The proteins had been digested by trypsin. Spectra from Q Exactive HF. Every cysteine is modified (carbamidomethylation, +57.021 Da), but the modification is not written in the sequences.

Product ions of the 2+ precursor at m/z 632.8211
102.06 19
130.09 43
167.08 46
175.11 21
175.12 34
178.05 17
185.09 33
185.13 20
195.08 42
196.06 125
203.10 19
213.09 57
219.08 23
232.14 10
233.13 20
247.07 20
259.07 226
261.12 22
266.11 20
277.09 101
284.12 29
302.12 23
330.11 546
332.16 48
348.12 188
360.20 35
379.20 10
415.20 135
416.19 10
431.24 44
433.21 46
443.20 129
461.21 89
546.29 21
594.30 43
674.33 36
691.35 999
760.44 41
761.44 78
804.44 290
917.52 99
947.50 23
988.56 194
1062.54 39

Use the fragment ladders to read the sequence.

Neutral mass 1263.628 Da (precursor m/z 632.8211, 2+).

Beginning at water plus a proton (19.018), read the y ions from the C-terminus:
y1 175.12: +156.10 = R
y2 232.14: +57.02 = G
y 360.20: +128.06 = a gap, perhaps Q, or A + G
y 431.24: +71.04 = A
y 594.30: +163.06 = Y
y 691.35: +97.05 = P
y 804.44: +113.09 = L/I
y 917.52: +113.08 = L/I
y 988.56: +71.04 = A
What is left from the last y ion to MH+: 276.07 = a gap, perhaps E + M(+15.99)

Start at 1.007 (a proton) and follow the b series from the N-terminus:
b2 277.09: +276.08 = a gap, perhaps E + M(+15.99)
b3 348.12: +71.03 = A
b4 461.21: +113.09 = L/I

The steps fix [276.08 Da]ALLPYA[128.06 Da]GR, where a mass stands for residues that they leave open. I and L are not distinguished.

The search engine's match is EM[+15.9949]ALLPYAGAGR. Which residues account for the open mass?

276.08 = EM[+15.9949] (calculated 276.078)
128.06 = GA (calculated 128.059)
The peptide's calculated mass is 1263.628 Da.

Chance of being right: 99%
Peak annotations: 102.06 (a1); 175.12 (y1); 185.13 (internal-AL); 213.09 (b2-CH4SO); 219.08 (internal-M[+15.9949]A); 232.14 (y2); 233.13 (internal-PY-CO); 259.07 (b2-H2O); 261.12 (internal-PY); 277.09 (b2); 284.12 (b3-CH4SO); 330.11 (b3-H2O); 332.16 (internal-M[+15.9949]AL); 348.12 (b3); 360.20 (y4); 431.24 (y5); 433.21 (a4); 443.20 (b4-H2O); 461.21 (b4); 594.30 (y6); 674.33 (y7-NH3); 691.35 (y7); 804.44 (y8); 917.52 (y9); 988.56 (y10)